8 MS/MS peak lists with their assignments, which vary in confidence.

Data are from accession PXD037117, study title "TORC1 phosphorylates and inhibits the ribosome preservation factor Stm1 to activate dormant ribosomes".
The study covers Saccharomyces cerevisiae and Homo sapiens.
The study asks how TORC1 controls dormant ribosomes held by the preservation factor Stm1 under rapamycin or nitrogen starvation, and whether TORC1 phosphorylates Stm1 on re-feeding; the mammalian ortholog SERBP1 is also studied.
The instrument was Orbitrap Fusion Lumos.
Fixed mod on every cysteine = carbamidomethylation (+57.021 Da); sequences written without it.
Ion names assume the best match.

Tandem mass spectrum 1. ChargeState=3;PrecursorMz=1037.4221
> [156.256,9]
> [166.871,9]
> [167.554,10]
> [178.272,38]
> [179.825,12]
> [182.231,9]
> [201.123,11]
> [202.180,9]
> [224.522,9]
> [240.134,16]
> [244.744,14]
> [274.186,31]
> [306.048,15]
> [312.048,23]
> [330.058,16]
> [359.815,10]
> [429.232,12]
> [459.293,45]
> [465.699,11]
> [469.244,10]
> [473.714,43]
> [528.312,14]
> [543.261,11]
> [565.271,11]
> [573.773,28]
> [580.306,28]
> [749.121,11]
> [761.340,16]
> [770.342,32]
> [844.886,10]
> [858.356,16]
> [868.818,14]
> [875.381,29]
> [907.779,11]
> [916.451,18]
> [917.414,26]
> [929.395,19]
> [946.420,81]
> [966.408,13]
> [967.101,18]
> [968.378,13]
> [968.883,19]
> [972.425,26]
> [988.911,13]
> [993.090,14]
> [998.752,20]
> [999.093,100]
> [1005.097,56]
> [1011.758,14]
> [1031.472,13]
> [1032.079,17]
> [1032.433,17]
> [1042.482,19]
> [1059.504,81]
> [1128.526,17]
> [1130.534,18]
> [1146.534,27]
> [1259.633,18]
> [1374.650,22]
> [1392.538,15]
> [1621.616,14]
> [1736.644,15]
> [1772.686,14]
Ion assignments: -
Possible sequences: not identified
Observed mass: 3109.244 Da

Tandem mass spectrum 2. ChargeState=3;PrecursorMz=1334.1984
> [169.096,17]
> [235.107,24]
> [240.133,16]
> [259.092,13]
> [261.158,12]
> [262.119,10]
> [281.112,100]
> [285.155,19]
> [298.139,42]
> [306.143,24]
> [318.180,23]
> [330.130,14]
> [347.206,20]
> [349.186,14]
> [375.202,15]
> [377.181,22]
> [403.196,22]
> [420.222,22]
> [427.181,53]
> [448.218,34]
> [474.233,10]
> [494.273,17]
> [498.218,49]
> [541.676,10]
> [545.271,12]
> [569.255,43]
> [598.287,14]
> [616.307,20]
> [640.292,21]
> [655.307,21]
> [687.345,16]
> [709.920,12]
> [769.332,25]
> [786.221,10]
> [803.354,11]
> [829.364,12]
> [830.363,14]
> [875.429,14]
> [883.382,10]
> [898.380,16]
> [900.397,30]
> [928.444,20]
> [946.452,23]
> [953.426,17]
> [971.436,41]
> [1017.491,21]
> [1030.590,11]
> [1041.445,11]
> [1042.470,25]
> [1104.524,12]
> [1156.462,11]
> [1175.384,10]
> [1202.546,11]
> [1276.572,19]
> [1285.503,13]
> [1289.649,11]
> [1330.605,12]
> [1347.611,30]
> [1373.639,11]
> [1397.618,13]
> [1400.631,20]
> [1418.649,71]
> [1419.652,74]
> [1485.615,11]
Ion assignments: -
Possible sequences: no peptide assigned
Observed mass: 3999.573 Da

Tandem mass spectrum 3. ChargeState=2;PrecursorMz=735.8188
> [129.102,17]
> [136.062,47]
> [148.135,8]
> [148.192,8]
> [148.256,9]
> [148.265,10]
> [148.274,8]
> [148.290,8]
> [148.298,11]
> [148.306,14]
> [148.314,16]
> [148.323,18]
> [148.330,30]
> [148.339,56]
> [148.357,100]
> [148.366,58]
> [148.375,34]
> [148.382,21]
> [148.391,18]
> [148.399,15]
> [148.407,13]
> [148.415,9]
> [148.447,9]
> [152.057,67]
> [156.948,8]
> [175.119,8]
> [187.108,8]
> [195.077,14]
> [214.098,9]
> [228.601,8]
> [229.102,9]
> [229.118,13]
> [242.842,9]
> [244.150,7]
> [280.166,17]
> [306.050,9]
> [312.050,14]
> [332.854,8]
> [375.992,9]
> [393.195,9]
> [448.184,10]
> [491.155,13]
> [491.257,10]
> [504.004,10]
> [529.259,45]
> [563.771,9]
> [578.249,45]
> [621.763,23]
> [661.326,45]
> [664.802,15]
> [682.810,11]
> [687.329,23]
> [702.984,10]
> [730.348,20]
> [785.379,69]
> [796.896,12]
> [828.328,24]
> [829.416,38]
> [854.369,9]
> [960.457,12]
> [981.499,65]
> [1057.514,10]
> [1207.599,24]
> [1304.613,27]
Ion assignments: 175.12 = y1+ | 229.12 = b2+ | 529.26 = y10-H3PO4++ | 578.25 = y10++ | 621.76 = y11++ | 661.33 = y6+ | 730.35 = y7-H3PO4+ | 828.33 = y7+ | 829.42 = y8-H3PO4+ | 960.46 = y9-H3PO4+ | 1057.51 = y10-H3PO4+
Possible sequences:
- IDSPMVS[Phospho]PSSQSR	0.99
Mods: phosphorylation on S7
Elemental formula: C56H96N17O25PS
Intensity explained: 21%
Observed mass: 1469.623 Da

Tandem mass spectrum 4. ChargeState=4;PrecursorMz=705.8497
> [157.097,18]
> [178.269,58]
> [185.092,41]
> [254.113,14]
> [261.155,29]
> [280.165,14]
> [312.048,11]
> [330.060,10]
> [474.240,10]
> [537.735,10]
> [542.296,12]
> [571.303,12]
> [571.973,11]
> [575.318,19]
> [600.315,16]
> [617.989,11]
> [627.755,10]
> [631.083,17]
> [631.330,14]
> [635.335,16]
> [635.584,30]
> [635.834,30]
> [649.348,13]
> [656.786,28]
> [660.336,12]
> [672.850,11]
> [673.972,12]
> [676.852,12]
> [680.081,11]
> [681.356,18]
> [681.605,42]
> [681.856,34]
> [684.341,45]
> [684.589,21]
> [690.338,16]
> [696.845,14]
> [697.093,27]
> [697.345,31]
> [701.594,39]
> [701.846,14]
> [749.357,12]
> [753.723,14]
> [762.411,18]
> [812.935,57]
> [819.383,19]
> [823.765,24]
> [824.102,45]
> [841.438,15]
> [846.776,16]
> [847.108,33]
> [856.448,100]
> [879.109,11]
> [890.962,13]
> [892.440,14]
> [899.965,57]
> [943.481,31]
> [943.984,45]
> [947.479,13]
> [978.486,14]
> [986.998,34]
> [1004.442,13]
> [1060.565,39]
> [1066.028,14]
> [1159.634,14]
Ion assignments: 157.10 = a2+ | 185.09 = b2+ | 254.11 = b3-H3PO4+ | 261.16 = y2+ | 474.24 = y8++ | 542.30 = y14+++ | 571.30 = y15+++ | 575.32 = y5+ | 600.32 = y16+++ | 681.36 = p-H3PO4++++ | 681.61 = p-H3PO4++++ isotope | 681.86 = p-H3PO4++++ 2nd isotope | 701.59 = p-NH3++++ | 701.85 = p-NH3++++ isotope | 749.36 = b21+++ | 753.72 = y21+++ | 762.41 = y13++ | 812.94 = y14++ | 819.38 = y7+ | 823.77 = y23+++ | 824.10 = y23+++ isotope | 856.45 = y15++ | 890.96 = y16-H2O++ | 899.97 = y16++ | 943.48 = y17++ | 943.98 = y17++ isotope | 947.48 = y8+ | 978.49 = y18-NH3++ | 987.00 = y18++ | 1004.44 = b10-H2O+ | 1060.57 = y9+ | 1066.03 = b20++ | 1159.63 = y10+
Possible sequences:
- SPS[Phospho]PLKSASSSSTINHVLKEDNSINK	0.90
- S[Phospho]PSPLKSASSSSTINHVLKEDNSINK	0.05
The site of the modification is ambiguous.
Mods: phosphorylation on S3
Elemental formula: C115H195N34O46P
Intensity explained: 60%
Observed mass: 2819.370 Da

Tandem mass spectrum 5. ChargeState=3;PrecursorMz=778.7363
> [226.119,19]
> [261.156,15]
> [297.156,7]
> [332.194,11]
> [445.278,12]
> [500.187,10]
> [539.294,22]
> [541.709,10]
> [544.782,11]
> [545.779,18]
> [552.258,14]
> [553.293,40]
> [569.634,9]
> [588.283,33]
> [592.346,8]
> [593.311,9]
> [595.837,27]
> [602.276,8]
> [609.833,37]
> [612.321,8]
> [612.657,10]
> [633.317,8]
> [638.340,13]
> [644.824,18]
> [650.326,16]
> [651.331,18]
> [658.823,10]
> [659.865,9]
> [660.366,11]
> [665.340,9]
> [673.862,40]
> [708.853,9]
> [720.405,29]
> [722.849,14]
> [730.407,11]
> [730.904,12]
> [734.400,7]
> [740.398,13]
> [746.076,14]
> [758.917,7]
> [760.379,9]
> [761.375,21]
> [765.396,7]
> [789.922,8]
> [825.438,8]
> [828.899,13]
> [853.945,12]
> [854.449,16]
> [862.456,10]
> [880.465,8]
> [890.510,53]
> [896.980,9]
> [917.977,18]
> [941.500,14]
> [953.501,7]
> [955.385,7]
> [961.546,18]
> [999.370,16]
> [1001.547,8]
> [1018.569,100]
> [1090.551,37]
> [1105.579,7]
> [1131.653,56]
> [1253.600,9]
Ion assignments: 261.16 = y2+ | 332.19 = y3+ | 445.28 = y4+ | 552.26 = b5+ | 553.29 = b11-H3PO4++ | 592.35 = y5+ | 602.28 = b11++ | 609.83 = b12-H3PO4++ | 638.34 = b13-H3PO4++ | 658.82 = b12++ | 673.86 = b14-H3PO4++ | 720.41 = y7+ | 722.85 = b14++ | 730.41 = b15-H3PO4++ | 730.90 = b15-H3PO4++ isotope | 746.08 = p-H3PO4+++ | 758.92 = b16-H3PO4++ | 862.46 = b8-H2O+ | 880.47 = b8+ | 890.51 = y9+ | 961.55 = y10+ | 1001.55 = y11-NH3+ | 1018.57 = y11+ | 1105.58 = b11-H3PO4+ | 1131.65 = y12+
Possible sequences:
- VSNNHSKLS[Phospho]GVLGAIGGAFLANK	0.85
- VSNNHS[Phospho]KLSGVLGAIGGAFLANK	0.10
The site of the modification is ambiguous.
Mods: phosphorylation on S9
Elemental formula: C99H165N30O33P
Intensity explained: 52%
Observed mass: 2333.187 Da

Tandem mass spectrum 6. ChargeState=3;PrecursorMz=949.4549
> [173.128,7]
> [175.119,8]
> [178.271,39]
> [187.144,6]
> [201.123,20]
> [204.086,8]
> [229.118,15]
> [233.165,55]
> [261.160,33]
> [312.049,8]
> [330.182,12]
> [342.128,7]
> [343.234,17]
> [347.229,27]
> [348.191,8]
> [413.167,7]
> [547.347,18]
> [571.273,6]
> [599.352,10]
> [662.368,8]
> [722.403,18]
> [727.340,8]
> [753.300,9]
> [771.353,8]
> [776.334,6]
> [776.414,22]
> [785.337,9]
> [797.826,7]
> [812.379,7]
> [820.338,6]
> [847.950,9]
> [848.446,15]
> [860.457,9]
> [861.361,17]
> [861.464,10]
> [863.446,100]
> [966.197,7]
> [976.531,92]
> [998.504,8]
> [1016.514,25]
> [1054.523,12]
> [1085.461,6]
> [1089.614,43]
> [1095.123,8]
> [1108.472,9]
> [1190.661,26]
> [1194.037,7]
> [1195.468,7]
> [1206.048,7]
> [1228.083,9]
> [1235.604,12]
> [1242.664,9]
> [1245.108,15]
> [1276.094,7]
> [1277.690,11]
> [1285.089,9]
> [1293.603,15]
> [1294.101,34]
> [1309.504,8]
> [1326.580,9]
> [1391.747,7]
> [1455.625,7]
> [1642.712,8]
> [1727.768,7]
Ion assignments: 173.13 = internal-LS-CO | 201.12 = internal-LS | 233.17 = a2+ | 261.16 = b2+ | 330.18 = b3-H2O+ | 342.13 = internal-PDE | 347.23 = y3+ | 348.19 = b3+ | 547.35 = y5+ | 662.37 = y6+ | 776.33 = b13-H2O++ | 776.41 = y7+ | 785.34 = b13++ | 820.34 = b14-NH3++ | 860.46 = b7+ | 863.45 = y8+ | 976.53 = y9+ | 1016.51 = b9-H3PO4+ | 1089.61 = y10+ | 1190.66 = y11+ | 1194.04 = b21++ | 1245.11 = b23-H3PO4++ | 1277.69 = y12+ | 1285.09 = b23-H2O++ | 1293.60 = y23++ | 1294.10 = b23++ | 1326.58 = b11+ | 1391.75 = y13+ | 1455.63 = b12+
Possible sequences:
- FLSLENRSS[Phospho]PDENSTLLSNDSISLK	0.80
- FLSLENRS[Phospho]SPDENSTLLSNDSISLK	0.20
The site of the modification is ambiguous.
Observed mass: 2845.343 Da

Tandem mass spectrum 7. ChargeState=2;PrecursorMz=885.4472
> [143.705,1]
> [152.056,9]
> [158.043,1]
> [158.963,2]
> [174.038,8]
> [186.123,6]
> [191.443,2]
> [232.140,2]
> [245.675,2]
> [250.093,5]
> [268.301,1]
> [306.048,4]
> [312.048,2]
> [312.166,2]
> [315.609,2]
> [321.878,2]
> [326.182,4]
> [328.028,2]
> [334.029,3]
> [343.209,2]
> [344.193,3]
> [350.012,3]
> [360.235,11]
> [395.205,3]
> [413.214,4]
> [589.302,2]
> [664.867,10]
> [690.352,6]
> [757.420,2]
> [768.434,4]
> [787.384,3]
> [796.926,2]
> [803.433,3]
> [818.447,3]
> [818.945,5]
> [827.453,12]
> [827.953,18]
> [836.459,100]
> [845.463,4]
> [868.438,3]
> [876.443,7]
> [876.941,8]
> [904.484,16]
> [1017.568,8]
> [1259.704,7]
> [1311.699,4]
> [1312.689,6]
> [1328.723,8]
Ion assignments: 186.12 = internal-GK | 232.14 = y2+ | 326.18 = b4-H2O+ | 343.21 = y3-NH3+ | 344.19 = b4+ | 360.24 = y3+ | 413.21 = b5-H3PO4+ | 589.30 = y5+ | 664.87 = y12-H3PO4++ | 690.35 = y6+ | 757.42 = y14-H3PO4++ | 768.43 = b8-H3PO4+ | 803.43 = y7+ | 836.46 = p-H3PO4++ | 876.44 = p-H2O++ | 876.94 = p-NH3++ | 904.48 = y8+ | 1017.57 = y9+ | 1259.70 = y11+ | 1312.69 = b13-H3PO4+ | 1328.72 = y12-H3PO4+
Possible sequences:
- GTGKS[Phospho]NKITITNDKGR	0.99
Mods: phosphorylation on S5
Elemental formula: C69H125N24O28P
Intensity explained: 67%
Observed mass: 1768.880 Da

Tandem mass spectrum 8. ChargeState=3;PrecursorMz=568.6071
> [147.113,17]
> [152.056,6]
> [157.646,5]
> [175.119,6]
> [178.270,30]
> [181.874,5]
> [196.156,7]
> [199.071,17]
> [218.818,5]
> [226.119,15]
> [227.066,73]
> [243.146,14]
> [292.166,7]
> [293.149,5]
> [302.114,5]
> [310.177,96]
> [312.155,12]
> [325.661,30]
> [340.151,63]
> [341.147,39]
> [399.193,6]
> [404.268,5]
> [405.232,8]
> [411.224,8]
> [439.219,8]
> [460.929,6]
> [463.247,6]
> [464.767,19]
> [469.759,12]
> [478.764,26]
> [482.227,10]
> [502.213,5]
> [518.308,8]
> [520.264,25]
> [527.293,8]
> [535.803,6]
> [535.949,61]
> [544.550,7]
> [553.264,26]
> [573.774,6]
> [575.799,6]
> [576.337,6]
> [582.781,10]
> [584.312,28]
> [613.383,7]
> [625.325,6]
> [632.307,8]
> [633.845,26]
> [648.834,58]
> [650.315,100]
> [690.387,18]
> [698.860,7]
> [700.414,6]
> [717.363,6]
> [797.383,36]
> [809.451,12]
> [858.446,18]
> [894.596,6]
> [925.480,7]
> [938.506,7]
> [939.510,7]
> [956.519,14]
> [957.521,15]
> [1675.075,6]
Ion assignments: 147.11 = y1+ | 226.12 = internal-PAG | 227.07 = b2-H3PO4+ | 243.15 = internal-NK | 292.17 = y2-H2O+ | 293.15 = y2-NH3+ | 310.18 = y2+ | 325.66 = y6++ | 340.15 = b3-H3PO4+ | 341.15 = internal-PAGD | 399.19 = y7++ | 404.27 = internal-KKF | 405.23 = b7-H3PO4++ | 439.22 = b4-H3PO4+ | 463.25 = y8++ | 478.76 = b8-H3PO4++ | 482.23 = y4+ | 518.31 = internal-NKKF | 527.29 = y9++ | 535.95 = p-H3PO4+++ | 553.26 = y5+ | 575.80 = y10-NH3++ | 584.31 = y10++ | 632.31 = y6-H2O+ | 633.85 = y11++ | 648.83 = b12-H3PO4++ | 650.32 = y6+ | 690.39 = y12++ | 797.38 = y7+ | 809.45 = b7-H3PO4+ | 925.48 = y8+ | 956.52 = b8-H3PO4+ | 957.52 = b8-H3PO4+ isotope
Possible sequences:
- [Acetyl]-S[Phospho]DLVNKKFPAGDYK	0.99
Mods: acetylation on the N-terminus and phosphorylation on S1
Elemental formula: C74H115N18O26P
Intensity explained: 75%
Observed mass: 1702.799 Da